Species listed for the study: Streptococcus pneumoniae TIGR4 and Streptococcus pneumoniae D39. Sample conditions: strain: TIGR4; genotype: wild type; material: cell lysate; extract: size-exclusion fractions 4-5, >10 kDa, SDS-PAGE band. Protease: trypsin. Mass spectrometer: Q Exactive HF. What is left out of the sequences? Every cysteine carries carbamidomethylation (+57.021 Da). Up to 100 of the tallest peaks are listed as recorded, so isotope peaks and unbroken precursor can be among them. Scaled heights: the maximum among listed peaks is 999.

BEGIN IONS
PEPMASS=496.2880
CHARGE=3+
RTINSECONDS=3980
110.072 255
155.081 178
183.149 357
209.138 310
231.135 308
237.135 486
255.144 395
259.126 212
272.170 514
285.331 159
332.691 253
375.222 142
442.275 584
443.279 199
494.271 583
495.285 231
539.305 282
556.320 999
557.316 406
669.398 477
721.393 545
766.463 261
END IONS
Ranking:
* HVTVGLGGPLNGIPR (confidence 0.99)
Mods: none
Share of listed intensity explained: 76%
Bond coverage: 8 of 14
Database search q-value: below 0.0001
Protein: Formate--tetrahydrofolate ligase (fhs, Q04K90)
Organism: Streptococcus pneumoniae
Measured neutral mass: 1485.842 Da
Ions assigned: 556.320 y5, 442.275 y4, 494.271 b5, 721.393 b8, 272.170 y2, 237.135 b2, 669.398 y6, 255.144 y2-17, 209.138 a2, 766.463 y7, 110.072 immonium H, 332.691 b7^2, 443.279 y4+i, 155.081 int GP, 375.222 y7-17^2